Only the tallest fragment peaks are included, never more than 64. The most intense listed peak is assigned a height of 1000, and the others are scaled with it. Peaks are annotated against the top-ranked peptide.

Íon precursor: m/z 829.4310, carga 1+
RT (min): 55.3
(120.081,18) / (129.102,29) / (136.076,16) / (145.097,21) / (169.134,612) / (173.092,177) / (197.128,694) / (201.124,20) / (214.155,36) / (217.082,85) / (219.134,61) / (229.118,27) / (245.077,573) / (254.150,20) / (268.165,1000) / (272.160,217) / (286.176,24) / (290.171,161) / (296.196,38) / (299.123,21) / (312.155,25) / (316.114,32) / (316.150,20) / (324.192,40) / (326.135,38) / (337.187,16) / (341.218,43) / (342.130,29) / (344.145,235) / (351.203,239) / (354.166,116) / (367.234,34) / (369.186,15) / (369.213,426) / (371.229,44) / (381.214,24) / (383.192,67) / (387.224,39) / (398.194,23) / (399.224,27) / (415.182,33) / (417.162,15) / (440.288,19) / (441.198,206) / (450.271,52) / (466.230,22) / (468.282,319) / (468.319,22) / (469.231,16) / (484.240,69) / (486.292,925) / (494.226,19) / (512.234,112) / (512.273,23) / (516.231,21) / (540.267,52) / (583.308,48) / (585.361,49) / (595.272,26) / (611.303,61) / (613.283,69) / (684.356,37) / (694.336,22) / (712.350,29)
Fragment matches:
mz,ion
219.134,y2 +TV
290.171,y3 +A
486.292,y5 +PV
585.361,y6 +V
245.077,b2 +DE
344.145,b3 +V
441.198,b4 +P
540.267,b5 +V
611.303,b6 +A
712.350,b7 +T
201.124,y2-H2O
272.160,y3-H2O
371.229,y4-H2O
468.282,y5-H2O
694.336,b7-H2O
217.082,a2
316.150,a3
512.273,a5
583.308,a6
684.356,a7
268.165,internal-PVA
296.196,internal-VPV
367.234,internal-VPVA
369.213,internal-PVAT
Best hit: DEVPVATV [confident]
Modifications: none
Chemical formula: C36H60N8O14
Theoretical neutral mass: 828.4229 Da
Mass error: +1.0 ppm
Share of listed intensity explained: 61%
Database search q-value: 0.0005
Source protein: Immediate early response gene 5 protein (IER5, Q5VY09)
Organism: Homo sapiens
Measured neutral mass: 828.424 Da
Order not fixed by the main ion series: D1-E2

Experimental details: The sample material stems from Homo sapiens. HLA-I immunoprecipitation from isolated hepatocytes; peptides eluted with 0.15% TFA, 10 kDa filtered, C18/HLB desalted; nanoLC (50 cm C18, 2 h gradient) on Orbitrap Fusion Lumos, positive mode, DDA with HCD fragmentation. Experimental condition: extract: HLA-I bound peptides (immunoprecipitation). Proteolytic digestion was not part of the sample preparation. The instrument was Orbitrap Fusion Lumos, and the fragmentation method was HCD.